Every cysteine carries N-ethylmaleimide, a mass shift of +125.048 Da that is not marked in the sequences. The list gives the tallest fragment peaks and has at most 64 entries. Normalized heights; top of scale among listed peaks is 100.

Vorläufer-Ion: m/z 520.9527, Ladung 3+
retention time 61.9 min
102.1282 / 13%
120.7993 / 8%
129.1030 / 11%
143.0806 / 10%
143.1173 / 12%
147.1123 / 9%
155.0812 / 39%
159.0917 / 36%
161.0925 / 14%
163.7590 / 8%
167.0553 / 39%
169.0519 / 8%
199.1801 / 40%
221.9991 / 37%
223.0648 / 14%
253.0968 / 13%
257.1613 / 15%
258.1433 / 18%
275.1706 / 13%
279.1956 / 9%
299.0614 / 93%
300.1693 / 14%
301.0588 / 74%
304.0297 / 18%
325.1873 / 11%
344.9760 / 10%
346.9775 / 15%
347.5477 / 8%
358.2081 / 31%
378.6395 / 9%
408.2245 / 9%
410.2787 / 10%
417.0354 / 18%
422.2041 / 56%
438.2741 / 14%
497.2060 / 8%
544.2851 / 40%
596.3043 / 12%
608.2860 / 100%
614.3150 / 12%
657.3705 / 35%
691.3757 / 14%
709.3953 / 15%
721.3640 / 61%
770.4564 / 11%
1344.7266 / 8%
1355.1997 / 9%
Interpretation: TSTPGLGLLLWM[Oxidation]QK
How sure: 0.90
Alternatives: -
Bonds covered: 6 of 13
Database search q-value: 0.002
Neutral mass: 1559.836 Da
Peak labels:
129.1030: y1-H2O
147.1123: y1
159.0917: W immonium
161.0925: a2
257.1613: y2-H2O
258.1433: y2-NH3
275.1706: y2
325.1873: int(PGLG)
358.2081: y3-CH4SO
422.2041: y3
544.2851: y4-CH4SO
596.3043: b7-H2O
608.2860: y4
614.3150: b7
657.3705: y5-CH4SO
709.3953: b8-H2O
721.3640: y5
770.4564: y6-CH4SO

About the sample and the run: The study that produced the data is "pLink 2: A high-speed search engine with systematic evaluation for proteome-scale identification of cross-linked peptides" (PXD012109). Organism of origin: Escherichia coli. Experimental condition: material: periplasmic proteins; medium: M9 medium; mixed: unlabeled and 15N-labeled cells; fraction: 7. The proteins were cleaved with trypsin. The spectra come from Q Exactive, and fragmentation was by HCD.